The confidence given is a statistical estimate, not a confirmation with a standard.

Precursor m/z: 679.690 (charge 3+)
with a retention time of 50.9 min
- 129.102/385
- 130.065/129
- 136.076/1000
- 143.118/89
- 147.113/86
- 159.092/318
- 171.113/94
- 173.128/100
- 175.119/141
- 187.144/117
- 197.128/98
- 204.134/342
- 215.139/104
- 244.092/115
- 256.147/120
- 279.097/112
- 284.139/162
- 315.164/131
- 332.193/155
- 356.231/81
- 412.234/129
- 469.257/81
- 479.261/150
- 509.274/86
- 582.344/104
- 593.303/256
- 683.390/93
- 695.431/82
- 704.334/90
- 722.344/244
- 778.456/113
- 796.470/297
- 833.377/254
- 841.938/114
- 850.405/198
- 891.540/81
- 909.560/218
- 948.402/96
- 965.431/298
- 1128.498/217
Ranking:
#1 LGPWKITIYDQENFQGK - confident
Elemental formula: C95H141N23O27
Theoretical neutral mass: 2036.0367 Da
Cleavages seen: 13 of 16
From protein: Beta-crystallin A3 (CRYBA1, P05813)
Protein positions: 28-44
Protein's organism: Homo sapiens
Cleavage: one end was not made by the enzyme
Stretches of unproven order: L1-G2, P3-K5
Annotation:
ion	m/z
y1-H2O	129.102
imm. Y	136.076
a2	143.118
y1	147.113
imm. W	159.092
b2	171.113
internal IT-CO	187.144
internal IT-H2O	197.128
y2	204.134
internal IT	215.139
internal DQ	244.092
internal PW-CO	256.147
internal YD	279.097
internal PW	284.139
y3-NH3	315.164
y3	332.193
internal PWK	412.234
internal GPWK	469.257
y4	479.261
b5	582.344
y5	593.303
b6	695.431
y6-H2O	704.334
y6	722.344
b7-H2O	778.456
b7	796.470
y7-NH3	833.377
y7	850.405
b8-H2O	891.540
b8	909.560
y8-NH3	948.402
y8	965.431
y9	1128.498

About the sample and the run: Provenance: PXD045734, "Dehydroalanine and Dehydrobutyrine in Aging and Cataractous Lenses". Sample from Homo sapiens. Experimental condition: material: lens fiber cells; extract: urea-insoluble fraction; lens region: outer nucleus. Protease used: trypsin. Instrument used: Q Exactive. Fragmentation used: HCD.